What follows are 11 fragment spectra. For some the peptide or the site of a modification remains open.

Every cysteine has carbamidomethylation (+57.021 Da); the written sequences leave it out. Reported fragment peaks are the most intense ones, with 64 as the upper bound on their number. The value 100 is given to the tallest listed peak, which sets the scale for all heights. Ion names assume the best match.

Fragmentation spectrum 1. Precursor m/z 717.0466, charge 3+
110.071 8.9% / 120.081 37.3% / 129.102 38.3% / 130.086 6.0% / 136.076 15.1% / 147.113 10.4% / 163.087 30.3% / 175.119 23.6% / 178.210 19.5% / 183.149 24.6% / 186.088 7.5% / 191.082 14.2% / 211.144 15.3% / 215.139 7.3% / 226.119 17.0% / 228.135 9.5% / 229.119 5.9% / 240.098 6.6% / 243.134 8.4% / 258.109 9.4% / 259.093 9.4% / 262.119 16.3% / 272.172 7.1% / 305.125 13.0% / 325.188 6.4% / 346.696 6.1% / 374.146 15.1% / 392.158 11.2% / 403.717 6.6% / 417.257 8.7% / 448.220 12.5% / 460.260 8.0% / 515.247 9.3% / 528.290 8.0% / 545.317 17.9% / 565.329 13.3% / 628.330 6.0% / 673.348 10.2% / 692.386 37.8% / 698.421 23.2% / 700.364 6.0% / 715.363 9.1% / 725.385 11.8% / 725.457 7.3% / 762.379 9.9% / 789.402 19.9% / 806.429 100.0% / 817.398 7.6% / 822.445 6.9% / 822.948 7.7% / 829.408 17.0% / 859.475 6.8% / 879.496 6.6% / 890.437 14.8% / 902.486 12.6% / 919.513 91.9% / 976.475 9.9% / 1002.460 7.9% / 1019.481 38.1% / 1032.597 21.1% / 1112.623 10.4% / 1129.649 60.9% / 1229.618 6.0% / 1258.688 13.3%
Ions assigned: nothing assigned
Putative IDs: none found

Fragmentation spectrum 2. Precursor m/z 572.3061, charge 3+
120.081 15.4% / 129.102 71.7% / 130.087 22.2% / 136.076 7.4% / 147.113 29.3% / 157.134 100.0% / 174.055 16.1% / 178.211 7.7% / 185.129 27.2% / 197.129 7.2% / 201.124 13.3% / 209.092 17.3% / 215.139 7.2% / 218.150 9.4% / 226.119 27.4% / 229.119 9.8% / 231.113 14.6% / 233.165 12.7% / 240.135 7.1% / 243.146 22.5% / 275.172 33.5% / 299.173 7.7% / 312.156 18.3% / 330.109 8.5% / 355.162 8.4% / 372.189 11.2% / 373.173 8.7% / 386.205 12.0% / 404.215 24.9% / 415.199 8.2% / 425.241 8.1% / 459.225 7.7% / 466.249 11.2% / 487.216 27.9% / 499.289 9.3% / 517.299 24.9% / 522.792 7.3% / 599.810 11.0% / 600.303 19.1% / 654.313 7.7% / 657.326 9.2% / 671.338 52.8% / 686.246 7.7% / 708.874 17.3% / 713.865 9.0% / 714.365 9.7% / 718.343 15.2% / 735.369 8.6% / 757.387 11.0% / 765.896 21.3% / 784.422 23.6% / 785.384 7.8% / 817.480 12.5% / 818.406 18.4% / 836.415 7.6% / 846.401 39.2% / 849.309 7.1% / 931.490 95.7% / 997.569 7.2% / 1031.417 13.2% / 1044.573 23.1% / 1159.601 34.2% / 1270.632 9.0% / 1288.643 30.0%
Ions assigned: nothing assigned
Putative IDs: unidentified

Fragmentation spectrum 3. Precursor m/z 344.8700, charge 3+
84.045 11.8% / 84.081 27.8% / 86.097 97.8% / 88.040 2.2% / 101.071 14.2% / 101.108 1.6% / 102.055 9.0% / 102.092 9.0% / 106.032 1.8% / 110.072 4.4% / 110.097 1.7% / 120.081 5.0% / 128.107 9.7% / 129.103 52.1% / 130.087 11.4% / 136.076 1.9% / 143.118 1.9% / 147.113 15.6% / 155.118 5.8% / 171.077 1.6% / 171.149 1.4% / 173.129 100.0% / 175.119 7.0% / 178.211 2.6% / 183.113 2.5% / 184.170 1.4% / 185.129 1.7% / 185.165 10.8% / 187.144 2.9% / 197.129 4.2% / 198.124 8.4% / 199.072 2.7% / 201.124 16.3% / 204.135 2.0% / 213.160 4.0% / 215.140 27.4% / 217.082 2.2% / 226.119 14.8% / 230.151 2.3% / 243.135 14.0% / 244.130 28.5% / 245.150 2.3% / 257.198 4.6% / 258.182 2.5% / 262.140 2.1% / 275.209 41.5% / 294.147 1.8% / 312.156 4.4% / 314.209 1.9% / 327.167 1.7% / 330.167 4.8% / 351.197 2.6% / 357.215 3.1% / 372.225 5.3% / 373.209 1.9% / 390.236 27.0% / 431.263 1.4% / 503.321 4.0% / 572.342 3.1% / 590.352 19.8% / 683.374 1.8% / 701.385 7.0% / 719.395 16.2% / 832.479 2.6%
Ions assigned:
147.113  y1+ +K
275.209  y2+ +K
390.236  y3+ +N[Deamidated]
503.321  y4+ +L
590.352  y5+ +S
719.395  y6+ +E
832.479  y7+ +L
201.124  b2+ +TV
314.209  b3+ +L
129.103  y1-H2O+
130.087  y1-NH3+
257.198  y2-H2O+
258.182  y2-NH3+
372.225  y3-H2O+
373.209  y3-NH3+
572.342  y5-H2O+
701.385  y6-H2O+
351.197  y6-H2O++
183.113  b2-H2O+
173.129  a2+
185.165  int(VL-CO)
199.072  int(ES-H2O)
213.160  int(VL)
215.140  int(LE-CO)
217.082  int(ES)
243.135  int(LE)
244.130  int(N[Deamidated]K)
312.156  int(LES-H2O)
330.167  int(LES)
357.215  int(LN[Deamidated]K)
84.045  imm E-H2O
84.081  imm K-NH3
86.097  imm L/I
101.108  imm K
102.055  imm E
Putative IDs:
1) TVLESLN[Deamidated]KK [99%]
Precursor error: +1.8 ppm
Share of listed intensity explained: 83%

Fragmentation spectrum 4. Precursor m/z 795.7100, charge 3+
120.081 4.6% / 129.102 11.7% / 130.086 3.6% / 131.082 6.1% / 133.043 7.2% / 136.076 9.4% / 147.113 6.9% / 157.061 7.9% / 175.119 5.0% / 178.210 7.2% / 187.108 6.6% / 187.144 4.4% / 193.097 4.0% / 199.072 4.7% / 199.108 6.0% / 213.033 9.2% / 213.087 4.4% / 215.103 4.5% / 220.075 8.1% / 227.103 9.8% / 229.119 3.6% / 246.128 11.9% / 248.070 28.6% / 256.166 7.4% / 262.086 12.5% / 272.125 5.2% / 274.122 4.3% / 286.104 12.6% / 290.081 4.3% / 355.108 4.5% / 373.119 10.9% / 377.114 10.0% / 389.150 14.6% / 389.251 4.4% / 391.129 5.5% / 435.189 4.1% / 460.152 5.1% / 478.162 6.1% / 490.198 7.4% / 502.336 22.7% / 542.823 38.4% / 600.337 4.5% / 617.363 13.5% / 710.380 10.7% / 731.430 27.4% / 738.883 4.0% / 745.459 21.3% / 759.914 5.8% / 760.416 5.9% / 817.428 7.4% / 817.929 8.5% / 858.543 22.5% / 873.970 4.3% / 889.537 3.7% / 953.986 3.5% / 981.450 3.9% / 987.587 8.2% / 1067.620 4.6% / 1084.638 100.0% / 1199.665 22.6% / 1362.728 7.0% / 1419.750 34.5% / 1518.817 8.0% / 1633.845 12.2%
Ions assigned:
175.119  y1+ +R
389.251  y3+ +LT
502.336  y4+ +L
617.363  y5+ +D
745.459  y6+ +K
858.543  y7+ +I
987.587  y8+ +E
1084.638  y9+ +P
542.823  y9++
1199.665  y10+ +D
600.337  y10++
1362.728  y11+ +Y
1419.750  y12+ +G
710.380  y12++
1518.817  y13+ +V
759.914  y13++
1633.845  y14+ +D
817.428  y14++
873.970  y15++ +I
953.986  y16++ +C
248.070  b2+ +SC
377.114  b3+ +E
478.162  b4+ +T
1067.620  y9-NH3+
460.152  b4-H2O+
220.075  a2+
187.108  int(DV-CO)
199.108  int(PE-CO)
213.087  int(DP)
215.103  int(DV)
227.103  int(PE)
229.119  int(ID)
246.128  int(CI-CO)
262.086  int(TC)
272.125  int(DVG)
274.122  int(CI)
290.081  int(CE)
373.119  int(CET-H2O)
389.150  int(CID)
391.129  int(CET)
435.189  int(DVGY)
490.198  int(TCID)
133.043  imm C(cam)
136.076  imm Y
760.416  y13++ isotope
817.929  y14++ isotope
Putative IDs:
1) SCETCIDVGYDPEIKDLLTR selected as M+1 [99%]
Share of listed intensity explained: 81%

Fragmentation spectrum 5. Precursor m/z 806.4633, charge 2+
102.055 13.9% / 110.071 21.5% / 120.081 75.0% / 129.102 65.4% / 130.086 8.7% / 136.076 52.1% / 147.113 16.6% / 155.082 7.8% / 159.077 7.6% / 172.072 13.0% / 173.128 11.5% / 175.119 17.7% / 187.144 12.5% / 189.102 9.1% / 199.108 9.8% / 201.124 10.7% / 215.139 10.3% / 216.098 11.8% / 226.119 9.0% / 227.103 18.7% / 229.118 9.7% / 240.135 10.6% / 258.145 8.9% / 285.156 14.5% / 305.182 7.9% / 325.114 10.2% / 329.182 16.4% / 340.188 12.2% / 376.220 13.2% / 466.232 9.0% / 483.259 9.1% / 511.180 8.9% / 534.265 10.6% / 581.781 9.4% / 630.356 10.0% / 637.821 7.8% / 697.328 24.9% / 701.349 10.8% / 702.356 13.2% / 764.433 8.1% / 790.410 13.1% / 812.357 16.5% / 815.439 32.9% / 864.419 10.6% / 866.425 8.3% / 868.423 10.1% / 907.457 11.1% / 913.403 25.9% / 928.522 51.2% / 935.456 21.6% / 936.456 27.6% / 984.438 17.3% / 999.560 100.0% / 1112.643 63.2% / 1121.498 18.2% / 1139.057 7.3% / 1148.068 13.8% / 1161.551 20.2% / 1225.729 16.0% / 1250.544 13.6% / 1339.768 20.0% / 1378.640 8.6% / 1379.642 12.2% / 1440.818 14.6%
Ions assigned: nothing assigned
Putative IDs: not identified

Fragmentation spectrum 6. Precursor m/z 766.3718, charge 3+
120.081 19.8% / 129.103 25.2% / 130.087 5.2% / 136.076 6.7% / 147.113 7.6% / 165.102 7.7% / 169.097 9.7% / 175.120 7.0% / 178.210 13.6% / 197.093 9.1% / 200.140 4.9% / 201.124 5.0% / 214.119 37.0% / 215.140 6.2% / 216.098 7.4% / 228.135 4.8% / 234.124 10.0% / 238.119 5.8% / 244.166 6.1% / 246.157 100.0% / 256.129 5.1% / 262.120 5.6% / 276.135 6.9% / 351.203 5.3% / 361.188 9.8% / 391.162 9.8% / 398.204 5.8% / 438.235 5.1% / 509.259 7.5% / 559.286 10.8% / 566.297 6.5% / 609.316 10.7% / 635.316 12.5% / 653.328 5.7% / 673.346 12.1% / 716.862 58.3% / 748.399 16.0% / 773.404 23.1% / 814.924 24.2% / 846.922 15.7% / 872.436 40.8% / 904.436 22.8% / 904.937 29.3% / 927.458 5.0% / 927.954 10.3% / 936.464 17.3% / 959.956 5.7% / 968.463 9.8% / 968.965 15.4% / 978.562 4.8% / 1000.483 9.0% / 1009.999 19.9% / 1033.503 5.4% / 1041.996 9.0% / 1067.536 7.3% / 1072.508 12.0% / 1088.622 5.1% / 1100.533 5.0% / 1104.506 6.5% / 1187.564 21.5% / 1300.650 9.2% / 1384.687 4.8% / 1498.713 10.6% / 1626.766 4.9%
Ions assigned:
175.120  y1+ +R
246.157  y2+ +A
559.286  y5+ +PTD
509.259  y10++
609.316  y12++ +SI
673.346  y13++ +Q
716.862  y14++ +S
773.404  y15++ +I
846.922  y16++ +M[Oxidation]
904.436  y17++ +D
1041.996  y19++ +FQ
214.119  b2+ +VN
361.188  b3+ +F
968.463  b18++
1000.483  y10-NH3+
814.924  y16-CH4SO++
872.436  y17-CH4SO++
1009.999  y19-CH4SO++
197.093  b2-NH3+
959.956  b18-NH3++
201.124  int(IS)
216.098  int(SQ)
234.124  int(NF-CO)
262.120  int(NF)
276.135  int(FQ)
391.162  int(FQD)
120.081  imm F
904.937  y17++ isotope
968.965  b18++ isotope
Putative IDs:
1) VNFQDM[Oxidation]ISQSISGASRPTDAR selected as M+1 [99%]
Share of listed intensity explained: 65%

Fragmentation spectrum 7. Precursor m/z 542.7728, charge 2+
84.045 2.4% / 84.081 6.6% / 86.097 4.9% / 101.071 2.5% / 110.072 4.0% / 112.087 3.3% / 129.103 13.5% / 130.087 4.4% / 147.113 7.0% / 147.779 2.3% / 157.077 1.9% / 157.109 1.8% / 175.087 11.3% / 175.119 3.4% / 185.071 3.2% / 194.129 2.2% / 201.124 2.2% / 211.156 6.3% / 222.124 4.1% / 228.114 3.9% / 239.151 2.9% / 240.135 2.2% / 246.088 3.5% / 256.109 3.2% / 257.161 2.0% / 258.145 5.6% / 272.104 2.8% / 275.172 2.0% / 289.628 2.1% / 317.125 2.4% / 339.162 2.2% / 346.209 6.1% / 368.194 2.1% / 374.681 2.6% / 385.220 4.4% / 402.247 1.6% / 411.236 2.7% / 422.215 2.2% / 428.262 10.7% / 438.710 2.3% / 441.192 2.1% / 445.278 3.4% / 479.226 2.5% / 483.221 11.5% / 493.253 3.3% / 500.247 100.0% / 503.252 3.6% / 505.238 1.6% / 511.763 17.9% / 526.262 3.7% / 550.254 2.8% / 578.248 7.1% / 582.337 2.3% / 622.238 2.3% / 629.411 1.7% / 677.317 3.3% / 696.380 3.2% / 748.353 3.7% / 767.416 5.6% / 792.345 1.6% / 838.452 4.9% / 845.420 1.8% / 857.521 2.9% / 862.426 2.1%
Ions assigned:
147.113  y1+ +K
275.172  y2+ +Q
346.209  y3+ +A
445.278  y4+ +V
582.337  y5+ +H
696.380  y6+ +N
767.416  y7+ +A
838.452  y8+ +A
129.103  y1-H2O+
130.087  y1-NH3+
257.161  y2-H2O+
258.145  y2-NH3+
84.045  imm Q-NH3
84.081  imm K-NH3
101.071  imm Q
110.072  imm H
Putative IDs:
1) [Acetyl]-W[Oxidation]AANHVAQK selected as M+2 [90%]
Share of listed intensity explained: 21%

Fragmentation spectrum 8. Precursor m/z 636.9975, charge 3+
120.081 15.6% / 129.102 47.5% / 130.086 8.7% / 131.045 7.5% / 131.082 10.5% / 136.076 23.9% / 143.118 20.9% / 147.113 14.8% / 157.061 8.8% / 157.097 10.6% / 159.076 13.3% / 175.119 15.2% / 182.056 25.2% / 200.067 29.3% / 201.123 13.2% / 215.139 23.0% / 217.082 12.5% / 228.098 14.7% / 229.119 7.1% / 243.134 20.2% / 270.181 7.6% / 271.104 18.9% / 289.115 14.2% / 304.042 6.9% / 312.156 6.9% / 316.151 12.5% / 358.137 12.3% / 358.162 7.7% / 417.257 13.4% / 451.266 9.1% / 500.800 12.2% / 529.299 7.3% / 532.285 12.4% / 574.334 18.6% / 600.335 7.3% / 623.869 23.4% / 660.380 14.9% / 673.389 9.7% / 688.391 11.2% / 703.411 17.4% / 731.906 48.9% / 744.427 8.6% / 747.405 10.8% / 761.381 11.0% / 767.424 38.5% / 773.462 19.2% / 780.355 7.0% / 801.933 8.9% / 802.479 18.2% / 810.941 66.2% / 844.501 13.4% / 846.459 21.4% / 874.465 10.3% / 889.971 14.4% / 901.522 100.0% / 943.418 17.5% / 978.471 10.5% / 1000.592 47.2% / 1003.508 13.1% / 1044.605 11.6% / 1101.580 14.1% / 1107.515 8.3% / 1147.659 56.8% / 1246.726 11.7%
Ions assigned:
175.119  y1+ +R
417.257  y3+ +NK
532.285  y4+ +D
660.380  y5+ +K
773.462  y6+ +L
844.501  y7+ +A
901.522  y8+ +G
451.266  y8++
1000.592  y9+ +V
500.800  y9++
1147.659  y10+ +F
574.334  y10++
1246.726  y11+ +V
623.869  y11++
688.391  y12++ +E
731.906  y13++ +S
767.424  y14++ +A
810.941  y15++ +S
846.459  y16++ +A
889.971  y17++ +S
217.082  b2+ +[Acetyl]-SS
801.933  y15-H2O++
129.102  int(VG-CO)
131.082  int(SA-CO)
157.097  int(VG)
159.076  int(SA)
201.123  int(EV-CO)
229.119  int(EV)
316.151  int(SEV)
120.081  imm F
Putative IDs:
1) [Acetyl]-SSASASEVFVGALKDNKR selected as M+1 [99%]
Share of listed intensity explained: 61%

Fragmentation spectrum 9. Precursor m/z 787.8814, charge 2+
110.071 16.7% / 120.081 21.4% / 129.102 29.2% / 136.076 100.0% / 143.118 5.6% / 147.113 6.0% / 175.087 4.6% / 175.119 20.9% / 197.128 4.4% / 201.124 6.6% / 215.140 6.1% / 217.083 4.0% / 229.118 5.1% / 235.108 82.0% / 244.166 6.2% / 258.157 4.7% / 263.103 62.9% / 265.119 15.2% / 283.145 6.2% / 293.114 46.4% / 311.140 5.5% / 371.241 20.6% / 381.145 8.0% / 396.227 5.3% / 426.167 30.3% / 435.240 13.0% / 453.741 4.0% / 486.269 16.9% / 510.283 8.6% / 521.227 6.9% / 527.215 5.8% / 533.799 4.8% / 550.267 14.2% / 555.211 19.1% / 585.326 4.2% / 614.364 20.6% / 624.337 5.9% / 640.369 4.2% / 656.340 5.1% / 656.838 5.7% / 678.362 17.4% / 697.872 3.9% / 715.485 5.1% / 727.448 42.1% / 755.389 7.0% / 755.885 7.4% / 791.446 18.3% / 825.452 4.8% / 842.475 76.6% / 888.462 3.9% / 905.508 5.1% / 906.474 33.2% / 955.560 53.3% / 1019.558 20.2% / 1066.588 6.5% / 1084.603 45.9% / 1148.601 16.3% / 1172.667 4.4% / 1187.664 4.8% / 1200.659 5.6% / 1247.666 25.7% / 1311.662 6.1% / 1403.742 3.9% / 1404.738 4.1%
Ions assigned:
175.119  y1+ +R
435.240  y3+ +IM[Oxidation]
550.267  y4+ +D
678.362  y5+ +K
791.446  y6+ +L
396.227  y6++
906.474  y7+ +D
453.741  y7++
1019.558  y8+ +I
510.283  y8++
1148.601  y9+ +E
1311.662  y10+ +Y
656.340  y10++
263.103  b2+ +DF
426.167  b3+ +Y
555.211  b4+ +E
258.157  y2-CH4SO+
371.241  y3-CH4SO+
486.269  y4-CH4SO+
614.364  y5-CH4SO+
727.448  y6-CH4SO+
842.475  y7-CH4SO+
888.462  y7-H2O+
955.560  y8-CH4SO+
1084.603  y9-CH4SO+
1247.666  y10-CH4SO+
624.337  y10-CH4SO++
235.108  a2+
527.215  a4+
755.389  p-CH4SO++
201.124  int(ID-CO)
229.118  int(ID)
265.119  int(YE-CO)
283.145  int(FY-CO)
293.114  int(YE)
311.140  int(FY)
521.227  int(YEID)
120.081  imm F
136.076  imm Y
656.838  y10++ isotope
755.885  p-CH4SO++ isotope
Putative IDs:
1) DFYEIDLKDIM[Oxidation]R selected as M+1 [99%]
Share of listed intensity explained: 86%

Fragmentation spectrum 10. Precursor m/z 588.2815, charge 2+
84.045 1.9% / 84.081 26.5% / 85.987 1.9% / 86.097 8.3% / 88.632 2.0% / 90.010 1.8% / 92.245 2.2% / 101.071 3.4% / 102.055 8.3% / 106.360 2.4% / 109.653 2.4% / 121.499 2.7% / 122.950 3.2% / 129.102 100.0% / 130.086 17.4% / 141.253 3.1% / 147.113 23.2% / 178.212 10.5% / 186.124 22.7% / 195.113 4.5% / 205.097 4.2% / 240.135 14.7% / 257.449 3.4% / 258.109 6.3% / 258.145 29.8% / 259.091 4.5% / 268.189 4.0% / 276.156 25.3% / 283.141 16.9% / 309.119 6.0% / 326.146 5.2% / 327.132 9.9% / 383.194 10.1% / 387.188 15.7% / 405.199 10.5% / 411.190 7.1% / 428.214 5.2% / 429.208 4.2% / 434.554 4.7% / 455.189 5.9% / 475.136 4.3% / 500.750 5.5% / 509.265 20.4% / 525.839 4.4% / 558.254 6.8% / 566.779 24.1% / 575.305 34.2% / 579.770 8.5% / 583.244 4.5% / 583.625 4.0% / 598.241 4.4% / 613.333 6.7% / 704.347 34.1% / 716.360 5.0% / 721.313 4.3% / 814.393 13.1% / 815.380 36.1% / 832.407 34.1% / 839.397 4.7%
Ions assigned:
147.113  y1+ +K
276.156  y2+ +E
405.199  y3+ +E
575.305  y5+ +GI
704.347  y6+ +E
832.407  y7+ +Q
509.265  y9++ +GK
129.102  y1-H2O+
130.086  y1-NH3+
258.145  y2-H2O+
387.188  y3-H2O+
814.393  y7-H2O+
815.380  y7-NH3+
500.750  y9-NH3++
186.124  int(GK)
258.109  int(QE)
259.091  int(EE)
428.214  int(QEGI)
84.045  imm E-H2O
84.081  imm K-NH3
86.097  imm L/I
101.071  imm Q
102.055  imm E
Putative IDs:
1) [Acetyl]-DGKQEGIEEK selected as M+1 [90%]
Share of listed intensity explained: 69%

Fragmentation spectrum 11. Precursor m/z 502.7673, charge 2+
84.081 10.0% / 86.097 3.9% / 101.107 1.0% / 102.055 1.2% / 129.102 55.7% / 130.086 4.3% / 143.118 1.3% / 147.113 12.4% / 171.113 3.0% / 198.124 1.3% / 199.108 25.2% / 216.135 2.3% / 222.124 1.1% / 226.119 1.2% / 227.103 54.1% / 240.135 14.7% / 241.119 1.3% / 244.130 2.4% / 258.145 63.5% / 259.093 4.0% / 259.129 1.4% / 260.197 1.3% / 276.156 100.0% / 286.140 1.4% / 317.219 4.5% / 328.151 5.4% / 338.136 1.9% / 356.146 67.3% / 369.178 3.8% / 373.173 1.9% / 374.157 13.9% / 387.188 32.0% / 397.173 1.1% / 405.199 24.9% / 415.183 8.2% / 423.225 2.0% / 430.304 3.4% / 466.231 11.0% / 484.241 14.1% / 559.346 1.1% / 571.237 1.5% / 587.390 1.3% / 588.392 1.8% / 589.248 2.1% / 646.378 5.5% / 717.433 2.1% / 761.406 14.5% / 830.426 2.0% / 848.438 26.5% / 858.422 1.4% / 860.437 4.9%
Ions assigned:
147.113  y1+ +K
276.156  y2+ +E
405.199  y3+ +E
646.378  y5+ +LK
761.406  y6+ +D
848.438  y7+ +S
129.102  y1-H2O+
130.086  y1-NH3+
258.145  y2-H2O+
259.129  y2-NH3+
387.188  y3-H2O+
830.426  y7-H2O+
259.093  int(EE)
84.081  imm K-NH3
86.097  imm L/I
101.107  imm K
102.055  imm E
Putative IDs:
1) [Acetyl]-ISDLKEEK selected as M+1 [99%]
Share of listed intensity explained: 58%

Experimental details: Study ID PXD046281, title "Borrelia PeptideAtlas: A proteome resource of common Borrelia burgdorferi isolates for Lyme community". The sample comes from Borreliella burgdorferi. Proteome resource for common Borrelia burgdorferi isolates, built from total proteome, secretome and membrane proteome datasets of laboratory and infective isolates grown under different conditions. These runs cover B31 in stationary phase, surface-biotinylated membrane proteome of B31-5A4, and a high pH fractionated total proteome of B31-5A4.